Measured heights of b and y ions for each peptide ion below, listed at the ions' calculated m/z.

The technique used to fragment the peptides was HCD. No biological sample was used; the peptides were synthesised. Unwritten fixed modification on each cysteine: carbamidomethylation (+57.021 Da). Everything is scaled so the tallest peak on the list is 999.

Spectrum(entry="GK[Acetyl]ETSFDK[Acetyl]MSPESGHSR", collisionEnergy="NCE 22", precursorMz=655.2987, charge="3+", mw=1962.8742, ions=[(175.119, 10, "y1"), (228.134, 370, "b2"), (262.151, 10, "y2"), (357.177, 140, "b3"), (385.183, 90, "y7++"), (428.699, 80, "y8++"), (458.225, 50, "b4"), (489.232, 20, "b8++"), (494.219, 20, "y9++"), (543.263, 10, "y5"), (579.272, 50, "y10++"), (636.786, 60, "y11++"), (710.320, 90, "y12++"), (753.836, 180, "y13++"), (754.832, 10, "b13++"), (769.359, 170, "y7"), (804.360, 559, "y14++"), (856.391, 110, "y8"), (868.881, 999, "y15++"), (987.431, 30, "y9"), (1108.498, 20, "b9")])

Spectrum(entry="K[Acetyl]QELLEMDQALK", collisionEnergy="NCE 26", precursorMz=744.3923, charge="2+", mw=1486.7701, ions=[(147.113, 160, "y1"), (260.197, 80, "y2"), (299.171, 599, "b2"), (331.234, 40, "y3"), (428.214, 360, "b3"), (459.293, 90, "y4"), (541.298, 250, "b4"), (574.320, 90, "y5"), (654.382, 170, "b5"), (705.360, 220, "y6"), (783.425, 50, "b6"), (834.403, 549, "y7"), (947.487, 559, "y8"), (1029.492, 40, "b8"), (1060.571, 410, "y9"), (1189.613, 999, "y10"), (1317.672, 120, "y11")])

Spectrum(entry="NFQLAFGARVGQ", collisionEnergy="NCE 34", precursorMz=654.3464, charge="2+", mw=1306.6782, ions=[(147.076, 90, "y1"), (204.098, 80, "y2"), (262.119, 320, "b2"), (303.166, 30, "y3"), (367.701, 30, "y7++"), (390.177, 839, "b3"), (459.267, 130, "y4"), (503.261, 140, "b4"), (530.305, 100, "y5"), (574.298, 30, "b5"), (587.326, 659, "y6"), (734.394, 759, "y7"), (805.432, 999, "y8"), (918.516, 599, "y9"), (1005.526, 40, "b9"), (1046.574, 230, "y10"), (1161.616, 10, "b11")])

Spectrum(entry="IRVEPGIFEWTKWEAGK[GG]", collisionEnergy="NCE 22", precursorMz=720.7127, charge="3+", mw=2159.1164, ions=[(261.156, 823, "y1"), (318.177, 999, "y2"), (389.214, 666, "y3"), (456.769, 196, "b8++"), (498.303, 216, "b4"), (518.257, 98, "y4"), (521.290, 333, "b9++"), (560.283, 196, "y8++"), (614.330, 235, "b10++"), (624.804, 118, "y9++"), (652.378, 255, "b6"), (664.854, 274, "b11++"), (698.338, 333, "y10++"), (704.336, 333, "y5"), (728.901, 157, "b12++"), (765.462, 921, "b7"), (821.941, 372, "b13++"), (832.431, 353, "y6"), (886.462, 882, "b14++"), (912.530, 372, "b8"), (921.981, 921, "b15++"), (933.479, 647, "y7"), (950.491, 784, "b16++"), (1041.573, 725, "b9"), (1119.558, 216, "y8")])

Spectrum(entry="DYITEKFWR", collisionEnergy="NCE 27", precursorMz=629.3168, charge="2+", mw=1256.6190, ions=[(175.119, 80, "y1"), (279.098, 669, "b2"), (361.198, 80, "y2"), (392.182, 170, "b3"), (433.730, 260, "y6++"), (490.272, 579, "y7++"), (493.229, 90, "b4"), (508.267, 220, "y3"), (571.803, 390, "y8++"), (622.272, 30, "b5"), (636.362, 290, "y4"), (765.404, 290, "y5"), (866.452, 999, "y6"), (897.435, 50, "b7"), (979.536, 300, "y7"), (1083.515, 20, "b8")])

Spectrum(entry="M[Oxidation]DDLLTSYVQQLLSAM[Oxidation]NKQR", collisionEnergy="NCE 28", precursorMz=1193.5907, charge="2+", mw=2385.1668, ions=[(175.119, 250, "y1"), (303.178, 166, "y2"), (378.097, 416, "b3"), (491.181, 500, "b4"), (545.315, 83, "y4"), (604.265, 250, "b5"), (692.351, 250, "y5"), (705.312, 166, "b6"), (763.388, 250, "y6"), (850.420, 999, "y7"), (891.962, 250, "y15++"), (948.504, 333, "y16++"), (955.408, 83, "b8"), (963.504, 416, "y8"), (1005.046, 583, "y17++"), (1054.476, 166, "b9"), (1062.560, 583, "y18++"), (1076.588, 416, "y9"), (1204.647, 416, "y10"), (1332.705, 500, "y11"), (1431.774, 250, "y12"), (1681.869, 83, "y14")])

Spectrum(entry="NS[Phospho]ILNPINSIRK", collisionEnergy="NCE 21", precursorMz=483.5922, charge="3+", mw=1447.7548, ions=[(147.113, 20, "y1"), (282.049, 130, "b2"), (309.190, 40, "y5++"), (395.133, 40, "b3"), (414.259, 350, "y7++"), (471.280, 460, "y8++"), (503.330, 90, "y4"), (508.217, 20, "b4"), (527.822, 999, "y9++"), (584.364, 310, "y10++"), (617.373, 999, "y5"), (622.260, 300, "b5"), (667.863, 170, "y11++"), (719.312, 120, "b6"), (827.510, 60, "y7")])